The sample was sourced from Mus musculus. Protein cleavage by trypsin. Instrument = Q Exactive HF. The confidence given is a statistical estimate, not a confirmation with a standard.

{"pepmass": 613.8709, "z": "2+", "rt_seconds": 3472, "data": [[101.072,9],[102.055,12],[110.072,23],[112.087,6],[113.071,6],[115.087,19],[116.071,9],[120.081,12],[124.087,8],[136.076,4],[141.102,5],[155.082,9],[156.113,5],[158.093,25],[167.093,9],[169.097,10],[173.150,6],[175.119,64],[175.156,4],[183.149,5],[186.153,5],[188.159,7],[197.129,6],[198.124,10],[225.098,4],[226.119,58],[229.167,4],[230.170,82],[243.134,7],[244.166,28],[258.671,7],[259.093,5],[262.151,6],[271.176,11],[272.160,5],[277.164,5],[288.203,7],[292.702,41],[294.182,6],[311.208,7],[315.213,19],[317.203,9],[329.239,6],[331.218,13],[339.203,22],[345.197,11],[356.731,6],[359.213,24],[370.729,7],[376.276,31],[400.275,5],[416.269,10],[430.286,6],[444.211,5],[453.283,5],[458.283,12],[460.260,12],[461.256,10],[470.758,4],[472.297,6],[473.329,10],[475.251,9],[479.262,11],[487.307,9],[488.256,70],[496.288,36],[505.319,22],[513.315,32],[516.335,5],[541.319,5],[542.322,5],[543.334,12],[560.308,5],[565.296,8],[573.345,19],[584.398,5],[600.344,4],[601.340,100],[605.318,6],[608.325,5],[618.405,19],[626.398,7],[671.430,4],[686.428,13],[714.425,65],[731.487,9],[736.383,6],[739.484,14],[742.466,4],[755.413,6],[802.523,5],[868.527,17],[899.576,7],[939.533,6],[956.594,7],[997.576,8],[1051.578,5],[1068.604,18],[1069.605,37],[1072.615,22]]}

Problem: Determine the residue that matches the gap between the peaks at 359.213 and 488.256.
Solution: The observed gap, 129.043, agrees with the residue mass of glutamate (E), 129.043.

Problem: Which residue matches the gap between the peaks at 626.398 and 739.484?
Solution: Spacing 113.086 -> leucine or isoleucine (L/I), residue mass 113.084.

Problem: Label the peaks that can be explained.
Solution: 175.119 [y1] | 288.203 [y2] | 513.315 [y4] | 626.398 [y5] | 739.484 [y6] | 868.527 [y7] | 359.213 [b1] | 488.256 [b2] | 601.340 [b3] | 714.425 [b4] | 939.533 [b6] | 158.093 [y1-17] | 271.176 [y2-17] | 496.288 [y4-17] | 331.218 [a1] | 460.260 [a2] | 573.345 [a3] | 686.428 [a4] | 339.203 [IPQ internal] | 101.072 [imm. Q] | 102.055 [imm. E] | 112.087 [imm. R-17] | 230.170 [whole tag]

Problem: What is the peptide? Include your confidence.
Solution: (tmt)-EELIPQLR
Assignment confidence: 99%
Also possible: none

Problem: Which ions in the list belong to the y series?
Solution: y1, y2, y4, y5, y6 and y7.

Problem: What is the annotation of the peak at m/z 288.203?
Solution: You are looking at y2 at m/z 288.203, which corresponds to the last 2 residues (LR), charge 1+.